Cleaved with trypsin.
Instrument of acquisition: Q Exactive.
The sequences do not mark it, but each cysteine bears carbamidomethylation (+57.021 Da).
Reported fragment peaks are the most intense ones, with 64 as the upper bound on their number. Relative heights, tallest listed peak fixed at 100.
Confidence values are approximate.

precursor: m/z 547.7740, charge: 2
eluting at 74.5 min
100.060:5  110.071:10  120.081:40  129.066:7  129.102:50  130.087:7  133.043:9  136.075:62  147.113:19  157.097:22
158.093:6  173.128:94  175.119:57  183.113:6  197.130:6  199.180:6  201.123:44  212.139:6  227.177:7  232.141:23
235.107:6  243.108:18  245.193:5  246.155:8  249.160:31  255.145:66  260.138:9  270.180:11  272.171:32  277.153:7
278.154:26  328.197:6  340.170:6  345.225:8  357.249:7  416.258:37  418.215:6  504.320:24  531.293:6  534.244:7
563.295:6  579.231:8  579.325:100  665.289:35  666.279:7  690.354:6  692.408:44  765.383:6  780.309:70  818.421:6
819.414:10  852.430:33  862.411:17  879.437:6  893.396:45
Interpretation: AGNCLYALGR
Reliability: 99%
Alternative assignments: nothing close
Calculated mass: 1093.5339 Da
Precursor error: -0.4 ppm
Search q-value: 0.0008
Precursor neutral mass: 1093.533 Da
Interpreted peaks: 129.066: b_2 | 133.043: imm(C(cam)) | 136.075: imm(Y) | 158.093: y_1-17 | 175.119: y_1 | 232.141: y_2 | 243.108: b_3 | 328.197: y_3-17 | 345.225: y_3 | 416.258: y_4 | 418.215: y_7-17^2 | 579.325: y_5 | 692.408: y_6 | 852.430: y_7